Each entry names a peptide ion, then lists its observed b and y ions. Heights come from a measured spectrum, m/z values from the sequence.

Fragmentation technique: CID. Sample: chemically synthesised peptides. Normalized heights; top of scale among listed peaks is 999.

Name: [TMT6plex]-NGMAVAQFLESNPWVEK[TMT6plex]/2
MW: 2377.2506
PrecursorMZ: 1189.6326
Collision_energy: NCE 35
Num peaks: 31
344.213 30 b_1+
376.276 160 y_1+
401.235 110 b_2+
505.318 280 y_2+
532.275 260 b_3+
603.312 440 b_4+
604.387 230 y_3+
702.381 490 b_5+
773.418 330 b_6+
790.466 140 y_4+
887.519 999 y_5+
888.480 270 y_13++
901.476 460 b_7+
1001.562 220 y_6+
1048.545 370 b_8+
1088.594 569 y_7+
1161.629 290 b_9+
1217.636 250 y_8+
1290.671 420 b_10+
1330.720 300 y_9+
1377.703 170 b_11+
1477.789 310 y_10+
1491.746 470 b_12+
1588.799 110 b_13+
1605.847 170 y_11+
1676.885 360 y_12+
1774.878 70 b_14+
1775.953 140 y_13+
1846.990 70 y_14+
1873.947 110 b_15+
1978.031 10 y_15+

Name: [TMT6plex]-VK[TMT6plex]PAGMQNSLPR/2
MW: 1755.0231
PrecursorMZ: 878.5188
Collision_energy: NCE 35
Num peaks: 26
272.172 40 y_2+
329.239 80 b_1+
357.698 20 y_6++
385.256 20 y_3+
451.729 10 y_8++
472.288 20 y_4+
521.828 20 b_6++
586.331 130 y_5+
642.879 110 b_8++
686.497 899 b_2+
714.389 440 y_6+
742.937 150 b_10++
791.463 50 b_11++
845.430 70 y_7+
854.586 100 b_4+
902.451 80 y_8+
911.608 20 b_5+
973.488 30 y_9+
1042.648 70 b_6+
1070.541 999 y_10+
1170.707 40 b_7+
1284.750 50 b_8+
1371.782 60 b_9+
1427.799 180 y_11+
1484.866 150 b_10+
1581.919 80 b_11+

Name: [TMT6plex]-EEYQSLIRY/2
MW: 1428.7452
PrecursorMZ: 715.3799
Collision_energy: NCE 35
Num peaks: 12
338.182 62 y_2+
359.213 312 b_1+
488.255 624 b_2+
564.350 62 y_4+
624.843 999 b_8++
651.382 437 y_5+
779.441 624 y_6+
866.409 500 b_5+
942.504 687 y_7+
979.493 687 b_6+
1071.547 437 y_8+
1092.578 500 b_7+

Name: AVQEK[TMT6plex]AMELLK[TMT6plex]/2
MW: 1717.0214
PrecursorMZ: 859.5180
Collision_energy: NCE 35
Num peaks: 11
376.276 909 y_1+
489.360 879 y_2+
602.444 599 y_3+
615.342 10 b_9++
731.486 809 y_4+
774.465 40 y_9++
987.549 549 b_7+
1116.592 939 b_8+
1229.676 999 b_9+
1342.760 549 b_10+
1547.923 20 y_9+

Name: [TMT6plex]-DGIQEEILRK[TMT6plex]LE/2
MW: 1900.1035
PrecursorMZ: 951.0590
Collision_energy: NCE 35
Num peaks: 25
345.197 80 b_1+
402.219 20 b_2+
500.839 10 y_6++
515.303 30 b_3+
565.361 20 y_7++
618.402 70 y_3+
642.361 10 b_9++
643.361 40 b_4+
693.911 10 y_9++
750.453 10 y_10++
772.404 60 b_5+
774.503 30 y_4+
778.964 999 y_11++
820.990 220 b_10++
877.532 240 b_11++
887.588 30 y_5+
901.446 639 b_6+
1000.672 50 y_6+
1014.531 30 b_7+
1127.615 30 b_8+
1129.714 60 y_7+
1258.757 20 y_8+
1283.716 40 b_9+
1386.815 20 y_9+
1556.921 80 y_11+

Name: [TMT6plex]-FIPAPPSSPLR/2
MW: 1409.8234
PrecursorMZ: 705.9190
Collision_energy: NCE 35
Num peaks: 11
377.239 400 b_1+
490.323 519 b_2+
656.373 10 y_6+
658.413 150 b_4+
753.425 120 y_7+
824.462 20 y_8+
921.515 999 y_9+
939.550 10 b_7+
1026.582 40 b_8+
1034.599 140 y_10+
1236.719 20 b_10+